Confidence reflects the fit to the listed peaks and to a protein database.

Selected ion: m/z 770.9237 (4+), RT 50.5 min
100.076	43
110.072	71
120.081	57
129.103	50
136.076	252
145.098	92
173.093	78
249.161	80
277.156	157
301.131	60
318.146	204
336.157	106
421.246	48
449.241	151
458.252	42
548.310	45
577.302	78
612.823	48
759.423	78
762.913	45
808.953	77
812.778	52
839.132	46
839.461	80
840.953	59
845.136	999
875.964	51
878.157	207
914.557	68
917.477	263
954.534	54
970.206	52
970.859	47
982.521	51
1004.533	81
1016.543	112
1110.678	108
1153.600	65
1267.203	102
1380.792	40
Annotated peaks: 1016.54 is y9; 1153.60 is y10 +H; 577.30 is y10++; 612.82 is y11++ +A; 840.95 is y15++; 812.78 is y23+++; 845.14 is y24+++ +P; 878.16 is y25+++ +V; 970.21 is y27+++ +YL; 173.09 is b2 +AT; 336.16 is b3 +Y; 449.24 is b4 +L; 548.31 is b5 +V; 917.48 is b10; 318.15 is b3-H2O; 145.10 is a2; 421.25 is a4; 249.16 is internal YL-CO; 277.16 is internal YL; 110.07 is Imm-H; 136.08 is Imm-Y
Candidates:
#1 ATYLVPGGGTKELLTILEAHVAQEIETAR (high)
Modified residues: none
Chemical formula: C137H226N36O44
Error: +3.3 ppm
Explained intensity: 73%
Bond coverage: 10 of 28
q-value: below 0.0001
Protein match: Glu/Leu/Phe/Val dehydrogenase family protein (DVU_0964, Q72DG5)
Location: 91-119
Taxon: Nitratidesulfovibrio vulgaris
Stretches of unproven order: A1-T2, G7-T10, K11-L14, T15-E18, V21-R29

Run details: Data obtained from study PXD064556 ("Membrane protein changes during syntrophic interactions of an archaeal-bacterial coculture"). The study covers Nitratidesulfovibrio vulgaris str. Hildenborough and Methanococcus maripaludis S2. Conditions of this sample: material: whole cells; medium: CCMA medium, anaerobic, 37 °C; time: stationary phase. Digestion enzyme: trypsin. Which instrument and fragmentation? Orbitrap Exploris 480 and HCD.